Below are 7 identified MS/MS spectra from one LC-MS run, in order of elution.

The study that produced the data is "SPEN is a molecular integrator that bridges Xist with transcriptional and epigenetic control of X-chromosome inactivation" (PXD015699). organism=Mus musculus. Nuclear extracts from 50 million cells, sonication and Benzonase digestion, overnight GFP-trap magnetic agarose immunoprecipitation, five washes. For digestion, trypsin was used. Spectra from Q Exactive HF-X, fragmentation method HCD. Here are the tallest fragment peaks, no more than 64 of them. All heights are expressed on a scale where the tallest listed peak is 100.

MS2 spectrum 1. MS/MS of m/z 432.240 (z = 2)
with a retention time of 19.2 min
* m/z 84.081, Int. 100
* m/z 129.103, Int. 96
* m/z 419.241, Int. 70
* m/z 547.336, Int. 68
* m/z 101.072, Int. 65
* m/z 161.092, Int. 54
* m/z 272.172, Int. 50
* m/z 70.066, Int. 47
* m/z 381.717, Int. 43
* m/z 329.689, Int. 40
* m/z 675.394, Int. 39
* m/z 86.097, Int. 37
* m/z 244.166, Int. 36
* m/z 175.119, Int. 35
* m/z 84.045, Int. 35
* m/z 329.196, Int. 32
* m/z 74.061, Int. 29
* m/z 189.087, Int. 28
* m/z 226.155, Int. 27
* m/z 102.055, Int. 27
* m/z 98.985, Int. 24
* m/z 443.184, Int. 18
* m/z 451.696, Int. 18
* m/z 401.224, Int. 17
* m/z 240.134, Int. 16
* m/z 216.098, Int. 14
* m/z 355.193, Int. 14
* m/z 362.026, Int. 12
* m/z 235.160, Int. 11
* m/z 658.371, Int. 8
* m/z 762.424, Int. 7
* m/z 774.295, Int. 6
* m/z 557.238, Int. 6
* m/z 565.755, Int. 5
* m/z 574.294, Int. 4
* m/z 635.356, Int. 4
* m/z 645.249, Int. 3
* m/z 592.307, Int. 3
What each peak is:
70.066 → imm P
74.061 → a1
84.045 → imm Q-NH3
84.081 → imm K-NH3
101.072 → imm Q
161.092 → a2
175.119 → y1
189.087 → b2
216.098 → int(SQ)
272.172 → y2
329.689 → y5-NH3++
381.717 → y6++
419.241 → y3
547.336 → y4
574.294 → b5-H2O
592.307 → b5
658.371 → y5-NH3
675.394 → y5
762.424 → y6
Likeliest peptide: TSQKFPR
Confidence in the match: firm, 99%
Other candidates: none

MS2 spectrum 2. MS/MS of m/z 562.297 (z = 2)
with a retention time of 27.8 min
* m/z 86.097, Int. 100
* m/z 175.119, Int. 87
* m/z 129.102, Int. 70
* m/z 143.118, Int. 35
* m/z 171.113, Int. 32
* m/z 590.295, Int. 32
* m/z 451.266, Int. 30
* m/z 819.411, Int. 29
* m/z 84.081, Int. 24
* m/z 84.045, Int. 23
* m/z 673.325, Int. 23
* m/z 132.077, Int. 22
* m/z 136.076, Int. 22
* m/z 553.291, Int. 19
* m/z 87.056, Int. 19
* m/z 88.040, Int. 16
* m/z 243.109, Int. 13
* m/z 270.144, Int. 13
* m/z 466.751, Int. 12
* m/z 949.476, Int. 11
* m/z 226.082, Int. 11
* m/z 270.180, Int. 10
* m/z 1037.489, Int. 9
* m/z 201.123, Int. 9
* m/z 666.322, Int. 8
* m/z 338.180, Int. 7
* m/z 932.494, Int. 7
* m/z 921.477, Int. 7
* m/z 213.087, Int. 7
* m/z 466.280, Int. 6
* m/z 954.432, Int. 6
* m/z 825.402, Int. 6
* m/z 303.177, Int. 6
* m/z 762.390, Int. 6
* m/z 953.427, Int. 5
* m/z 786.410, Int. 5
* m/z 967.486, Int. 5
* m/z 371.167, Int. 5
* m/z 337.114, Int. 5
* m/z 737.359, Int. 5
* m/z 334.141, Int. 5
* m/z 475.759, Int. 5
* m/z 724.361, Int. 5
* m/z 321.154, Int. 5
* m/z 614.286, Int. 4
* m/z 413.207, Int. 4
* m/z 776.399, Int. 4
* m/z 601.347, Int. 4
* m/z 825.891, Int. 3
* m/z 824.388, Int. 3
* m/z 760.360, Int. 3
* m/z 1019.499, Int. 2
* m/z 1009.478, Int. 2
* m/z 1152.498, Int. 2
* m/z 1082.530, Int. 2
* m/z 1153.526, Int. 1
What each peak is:
86.097 → imm L/I
88.040 → imm D
136.076 → imm Y
143.118 → int(LG-CO)
171.113 → int(LG)
175.119 → y1
201.123 → int(SL)
270.144 → b3-H2O
321.154 → y2-NH3
338.180 → y2
451.266 → y3
466.751 → y8-NH3++
553.291 → parent-H2O++
673.325 → b7
762.390 → y6-NH3
786.410 → b8
819.411 → y7-NH3
921.477 → a9
932.494 → y8-NH3
949.476 → b9
Likeliest peptide: SSLGGRDLYR
Confidence in the match: good, 90%
Other candidates: none

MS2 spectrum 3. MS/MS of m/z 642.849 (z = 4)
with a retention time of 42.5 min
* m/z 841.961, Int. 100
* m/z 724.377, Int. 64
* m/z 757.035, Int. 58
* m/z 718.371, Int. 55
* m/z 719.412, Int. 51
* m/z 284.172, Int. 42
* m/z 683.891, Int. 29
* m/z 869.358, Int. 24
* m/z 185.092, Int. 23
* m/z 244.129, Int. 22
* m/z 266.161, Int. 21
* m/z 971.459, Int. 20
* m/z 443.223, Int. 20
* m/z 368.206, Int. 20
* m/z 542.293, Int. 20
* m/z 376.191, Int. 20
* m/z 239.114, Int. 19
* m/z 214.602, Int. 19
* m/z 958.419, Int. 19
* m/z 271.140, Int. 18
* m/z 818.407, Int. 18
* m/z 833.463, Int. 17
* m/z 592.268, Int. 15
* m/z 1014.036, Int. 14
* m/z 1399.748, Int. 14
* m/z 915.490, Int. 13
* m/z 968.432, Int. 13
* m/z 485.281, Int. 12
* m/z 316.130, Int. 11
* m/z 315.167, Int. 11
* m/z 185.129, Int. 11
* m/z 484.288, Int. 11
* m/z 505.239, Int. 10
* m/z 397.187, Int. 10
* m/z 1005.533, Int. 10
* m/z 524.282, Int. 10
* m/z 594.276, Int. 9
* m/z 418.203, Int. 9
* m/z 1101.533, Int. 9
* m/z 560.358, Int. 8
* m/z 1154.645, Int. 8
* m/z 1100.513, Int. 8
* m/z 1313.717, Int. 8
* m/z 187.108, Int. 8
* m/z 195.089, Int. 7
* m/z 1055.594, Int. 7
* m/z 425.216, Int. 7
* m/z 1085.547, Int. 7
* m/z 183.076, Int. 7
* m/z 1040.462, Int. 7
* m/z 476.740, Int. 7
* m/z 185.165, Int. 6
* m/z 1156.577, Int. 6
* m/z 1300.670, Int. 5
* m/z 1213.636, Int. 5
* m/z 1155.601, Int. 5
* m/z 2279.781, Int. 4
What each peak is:
244.129 → b3
266.161 → y2-H2O
271.140 → int(AAQ)
284.172 → y2
315.167 → b4
425.216 → b5-H2O
443.223 → b5
484.288 → y4
524.282 → b6-H2O
542.293 → b6
683.891 → y12++
719.412 → y13++
841.961 → y16++
1005.533 → y20-NH3++
Likeliest peptide: TAAAQVGTSVSSAANTSTRPIITVHK
Confidence in the match: good, 90%
Other candidates: none

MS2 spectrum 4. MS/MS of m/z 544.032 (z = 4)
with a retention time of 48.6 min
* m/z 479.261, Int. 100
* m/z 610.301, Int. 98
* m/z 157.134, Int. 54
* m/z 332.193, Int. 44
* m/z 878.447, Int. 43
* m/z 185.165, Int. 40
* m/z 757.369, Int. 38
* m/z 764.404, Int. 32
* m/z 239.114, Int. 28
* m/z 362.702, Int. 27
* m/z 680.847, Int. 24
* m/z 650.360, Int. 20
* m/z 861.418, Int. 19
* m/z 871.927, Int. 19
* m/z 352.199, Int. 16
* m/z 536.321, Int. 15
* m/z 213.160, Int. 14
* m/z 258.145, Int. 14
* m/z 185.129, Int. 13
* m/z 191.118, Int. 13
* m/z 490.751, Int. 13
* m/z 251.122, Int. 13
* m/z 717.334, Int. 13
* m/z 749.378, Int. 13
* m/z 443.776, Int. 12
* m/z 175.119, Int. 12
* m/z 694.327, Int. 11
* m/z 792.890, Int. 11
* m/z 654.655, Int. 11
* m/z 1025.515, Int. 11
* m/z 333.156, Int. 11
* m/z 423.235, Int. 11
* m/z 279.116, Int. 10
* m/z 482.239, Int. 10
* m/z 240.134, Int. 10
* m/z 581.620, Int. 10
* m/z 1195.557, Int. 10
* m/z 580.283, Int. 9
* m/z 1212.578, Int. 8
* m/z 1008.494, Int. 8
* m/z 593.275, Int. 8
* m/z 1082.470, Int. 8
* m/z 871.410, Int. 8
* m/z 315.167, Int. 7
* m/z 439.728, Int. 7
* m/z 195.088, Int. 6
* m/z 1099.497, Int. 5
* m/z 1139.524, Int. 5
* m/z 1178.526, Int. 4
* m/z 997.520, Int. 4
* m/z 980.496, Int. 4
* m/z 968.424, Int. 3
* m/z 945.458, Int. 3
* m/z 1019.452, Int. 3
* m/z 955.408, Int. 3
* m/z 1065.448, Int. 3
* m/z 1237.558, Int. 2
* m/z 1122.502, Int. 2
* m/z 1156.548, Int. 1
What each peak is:
175.119 → y1
185.165 → a2
213.160 → b2
362.702 → y5++
581.620 → y15+++
680.847 → y11++
749.378 → y12++
792.890 → y13++
871.927 → y15++
945.458 → y16++
Likeliest peptide: LVAFGTSHGFGLFDHQQRR
Confidence in the match: good, 90%
Other candidates: none

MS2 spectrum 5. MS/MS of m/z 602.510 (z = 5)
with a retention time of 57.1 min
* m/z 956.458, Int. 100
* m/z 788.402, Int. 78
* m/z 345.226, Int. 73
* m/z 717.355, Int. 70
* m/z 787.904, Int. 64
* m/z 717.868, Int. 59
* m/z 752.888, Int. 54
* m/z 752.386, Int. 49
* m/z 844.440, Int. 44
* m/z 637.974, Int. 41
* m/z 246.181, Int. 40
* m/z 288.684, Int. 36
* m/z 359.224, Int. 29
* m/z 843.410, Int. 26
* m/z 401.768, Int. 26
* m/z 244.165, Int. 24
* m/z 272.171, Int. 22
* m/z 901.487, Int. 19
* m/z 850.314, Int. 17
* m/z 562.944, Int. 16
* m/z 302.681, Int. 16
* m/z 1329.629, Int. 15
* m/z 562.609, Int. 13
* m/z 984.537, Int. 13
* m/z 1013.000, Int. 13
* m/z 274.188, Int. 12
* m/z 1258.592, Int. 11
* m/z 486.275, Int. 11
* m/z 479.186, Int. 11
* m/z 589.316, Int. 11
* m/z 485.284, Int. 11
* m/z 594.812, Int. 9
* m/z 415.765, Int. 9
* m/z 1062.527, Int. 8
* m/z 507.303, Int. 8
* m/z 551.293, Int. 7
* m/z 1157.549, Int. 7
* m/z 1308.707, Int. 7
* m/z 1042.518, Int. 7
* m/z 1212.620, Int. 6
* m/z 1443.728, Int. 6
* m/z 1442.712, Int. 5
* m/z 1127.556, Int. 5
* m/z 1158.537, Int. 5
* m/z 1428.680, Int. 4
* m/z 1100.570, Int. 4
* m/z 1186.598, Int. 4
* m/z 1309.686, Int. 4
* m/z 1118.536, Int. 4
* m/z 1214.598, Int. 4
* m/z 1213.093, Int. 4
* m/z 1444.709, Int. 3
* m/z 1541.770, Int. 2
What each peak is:
479.186 → int(PEHD)
551.293 → y4
562.609 → y13+++
562.944 → y13+++ isotope
637.974 → y15+++
752.888 → parent++++
788.402 → b14++
843.410 → y13++
956.458 → y15++
984.537 → b9
1013.000 → y16++
1062.527 → y17++
1118.536 → y18-NH3++
Likeliest peptide: ISKEQGLEVLPEHDPIRDQSWYVNR
Confidence in the match: good, 90%
Other candidates: none

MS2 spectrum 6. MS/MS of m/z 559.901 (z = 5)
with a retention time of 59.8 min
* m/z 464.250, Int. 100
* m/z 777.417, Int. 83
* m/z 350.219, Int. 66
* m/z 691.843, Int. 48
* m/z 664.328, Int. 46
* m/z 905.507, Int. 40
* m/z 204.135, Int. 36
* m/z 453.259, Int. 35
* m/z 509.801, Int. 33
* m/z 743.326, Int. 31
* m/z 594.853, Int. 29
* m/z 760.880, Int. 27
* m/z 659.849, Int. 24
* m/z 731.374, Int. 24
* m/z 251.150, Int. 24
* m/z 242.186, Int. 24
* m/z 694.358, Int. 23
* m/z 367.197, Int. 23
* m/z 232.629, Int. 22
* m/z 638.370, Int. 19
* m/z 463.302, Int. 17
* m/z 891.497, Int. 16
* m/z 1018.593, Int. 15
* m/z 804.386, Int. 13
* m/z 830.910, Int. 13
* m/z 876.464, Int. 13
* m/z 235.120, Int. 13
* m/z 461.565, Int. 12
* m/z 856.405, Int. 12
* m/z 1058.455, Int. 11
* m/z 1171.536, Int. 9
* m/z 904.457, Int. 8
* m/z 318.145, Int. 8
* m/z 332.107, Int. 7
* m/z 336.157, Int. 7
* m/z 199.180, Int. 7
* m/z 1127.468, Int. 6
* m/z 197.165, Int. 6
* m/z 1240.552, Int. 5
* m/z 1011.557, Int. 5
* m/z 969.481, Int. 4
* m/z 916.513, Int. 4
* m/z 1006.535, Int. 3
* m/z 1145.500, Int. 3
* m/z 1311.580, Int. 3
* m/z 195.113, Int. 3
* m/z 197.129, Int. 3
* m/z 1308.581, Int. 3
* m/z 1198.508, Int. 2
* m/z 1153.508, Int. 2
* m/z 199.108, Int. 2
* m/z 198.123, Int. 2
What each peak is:
204.135 → y2
232.629 → y4++
235.120 → int(PH)
242.186 → int(LK)
251.150 → int(IH)
318.145 → int(PYG)
350.219 → b3
367.197 → y3
453.259 → y8++
463.302 → b4
464.250 → y4
509.801 → y9++
594.853 → y11++
638.370 → y12++
659.849 → b12++
664.328 → y6
694.358 → b13-H2O++
760.880 → b14++
777.417 → y7
804.386 → b15++
830.910 → b16-H2O++
905.507 → y8
1018.593 → y9
Likeliest peptide: VIHLSNLPHSGYSDSAVLKLAEPYGK
Confidence in the match: firm, 99%
Other candidates: none

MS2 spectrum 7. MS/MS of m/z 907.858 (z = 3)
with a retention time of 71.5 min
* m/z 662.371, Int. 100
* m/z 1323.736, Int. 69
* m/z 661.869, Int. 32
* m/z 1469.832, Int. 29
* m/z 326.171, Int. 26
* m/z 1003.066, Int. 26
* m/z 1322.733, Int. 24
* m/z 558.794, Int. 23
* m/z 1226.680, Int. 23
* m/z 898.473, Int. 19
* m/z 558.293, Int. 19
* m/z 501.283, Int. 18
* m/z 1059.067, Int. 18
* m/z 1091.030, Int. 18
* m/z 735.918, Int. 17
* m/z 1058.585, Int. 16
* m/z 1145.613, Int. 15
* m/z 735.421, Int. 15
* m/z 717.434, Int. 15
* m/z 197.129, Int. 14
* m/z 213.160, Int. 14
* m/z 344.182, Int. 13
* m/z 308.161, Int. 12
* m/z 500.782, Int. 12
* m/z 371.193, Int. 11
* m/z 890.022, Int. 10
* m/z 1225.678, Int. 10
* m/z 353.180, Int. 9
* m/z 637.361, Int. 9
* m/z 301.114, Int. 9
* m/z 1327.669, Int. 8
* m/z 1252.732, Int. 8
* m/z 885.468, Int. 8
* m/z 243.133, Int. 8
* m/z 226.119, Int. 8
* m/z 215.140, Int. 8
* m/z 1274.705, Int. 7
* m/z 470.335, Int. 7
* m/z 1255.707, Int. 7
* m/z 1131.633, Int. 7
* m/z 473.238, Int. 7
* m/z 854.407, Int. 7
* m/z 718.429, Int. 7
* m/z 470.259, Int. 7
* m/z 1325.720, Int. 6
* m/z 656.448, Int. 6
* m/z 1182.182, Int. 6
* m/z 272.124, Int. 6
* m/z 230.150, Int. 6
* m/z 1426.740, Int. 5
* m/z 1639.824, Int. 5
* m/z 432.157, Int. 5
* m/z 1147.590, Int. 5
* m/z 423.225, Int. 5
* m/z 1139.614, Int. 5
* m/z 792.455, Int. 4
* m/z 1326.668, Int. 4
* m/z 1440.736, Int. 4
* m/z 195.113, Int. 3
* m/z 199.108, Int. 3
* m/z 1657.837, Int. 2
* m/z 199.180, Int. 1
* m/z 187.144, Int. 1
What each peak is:
213.160 → b2
308.161 → int(EPV-H2O)
326.171 → int(EPV)
423.225 → int(PEPV)
637.361 → y12++
656.448 → y6
717.434 → b6
735.421 → y14++
735.918 → y14++ isotope
890.022 → y17++
1003.066 → y19++
1058.585 → y20-NH3++
1145.613 → y11
1252.732 → b11
1255.707 → y12-H2O
1469.832 → y14
Likeliest peptide: IVFTKQPEPVIPVKDATSDLAIIAR
Confidence in the match: good, 90%
Other candidates: none
Likely co-fragmented peptide: EITFPPGSVEASQPILK (2+, m/z 906.99): b2 243.133, b3 344.182, y4 470.335, y12 1225.678, y13 1322.733